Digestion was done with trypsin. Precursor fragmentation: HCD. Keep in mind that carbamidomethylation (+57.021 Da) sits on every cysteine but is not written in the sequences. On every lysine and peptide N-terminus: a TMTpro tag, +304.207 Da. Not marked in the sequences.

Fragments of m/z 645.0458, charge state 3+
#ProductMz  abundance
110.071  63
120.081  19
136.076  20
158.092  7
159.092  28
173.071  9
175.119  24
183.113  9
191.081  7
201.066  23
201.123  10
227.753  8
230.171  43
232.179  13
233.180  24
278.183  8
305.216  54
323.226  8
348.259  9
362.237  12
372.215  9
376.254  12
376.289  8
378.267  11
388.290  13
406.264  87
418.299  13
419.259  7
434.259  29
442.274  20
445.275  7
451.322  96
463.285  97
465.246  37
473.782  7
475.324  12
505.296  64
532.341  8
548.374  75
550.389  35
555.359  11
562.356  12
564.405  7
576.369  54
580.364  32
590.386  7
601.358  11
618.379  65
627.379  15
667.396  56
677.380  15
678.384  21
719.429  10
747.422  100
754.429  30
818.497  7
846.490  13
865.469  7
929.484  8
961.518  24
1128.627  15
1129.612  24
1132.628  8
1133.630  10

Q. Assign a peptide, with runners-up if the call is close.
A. HLMGADLNNIVK (near certain)

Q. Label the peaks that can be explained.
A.
110.071  imm(H)
278.183  b2++
305.216  tag ion
372.215  b4++
442.274  b1
451.322  y1
465.246  b6++
550.389  y2
555.359  b2
929.484  b6

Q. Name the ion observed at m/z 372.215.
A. Peak m/z 372.215 -> b4++: the first 4 residues (HLMG), charge 2+.

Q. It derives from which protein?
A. Mitogen-activated protein kinase 14 (MAPK14, Q16539), residues 107 to 118.

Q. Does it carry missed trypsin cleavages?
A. Missed cleavages: none.